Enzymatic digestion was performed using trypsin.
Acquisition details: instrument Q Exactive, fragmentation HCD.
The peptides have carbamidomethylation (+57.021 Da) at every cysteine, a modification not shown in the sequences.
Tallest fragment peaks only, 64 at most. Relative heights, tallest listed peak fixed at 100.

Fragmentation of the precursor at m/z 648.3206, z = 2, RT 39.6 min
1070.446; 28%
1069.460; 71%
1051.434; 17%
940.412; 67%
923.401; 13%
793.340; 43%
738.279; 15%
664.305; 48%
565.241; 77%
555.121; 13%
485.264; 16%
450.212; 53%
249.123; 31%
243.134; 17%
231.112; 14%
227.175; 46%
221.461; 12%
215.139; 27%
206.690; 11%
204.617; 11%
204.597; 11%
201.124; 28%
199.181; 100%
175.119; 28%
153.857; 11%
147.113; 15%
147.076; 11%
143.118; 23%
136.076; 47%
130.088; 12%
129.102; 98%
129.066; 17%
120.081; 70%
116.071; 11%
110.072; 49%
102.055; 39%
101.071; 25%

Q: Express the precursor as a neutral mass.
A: (m/z − 1.00728) × 2 = 1294.627 Da.

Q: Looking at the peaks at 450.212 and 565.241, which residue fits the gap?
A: That is a gap of 115.029, so it matches asparagine (N) with deamidation (residue mass 115.027).

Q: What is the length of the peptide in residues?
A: Its length is 11 residues.

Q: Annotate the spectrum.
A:
| m/z | ion |
|---|---|
| 175.119 | y1 |
| 450.212 | y4 |
| 565.241 | y5 |
| 664.305 | y6 |
| 793.340 | y7 |
| 940.412 | y8 |
| 1069.460 | y9 |
| 227.175 | b2 |
| 923.401 | y8-NH3 |
| 1051.434 | y9-H2O |
| 199.181 | a2 |
| 215.139 | int(LE-CO) |
| 243.134 | int(LE) |
| 102.055 | imm(E) |
| 120.081 | imm(F) |

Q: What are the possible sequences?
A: LLEFEVN(deam)GSMR
Confidence: 0.99

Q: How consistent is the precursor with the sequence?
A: The theoretical value, m/z 648.3186, yields a relative error of +3.0 ppm.

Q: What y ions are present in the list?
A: y1, y4, y5, y6, y7, y8 and y9.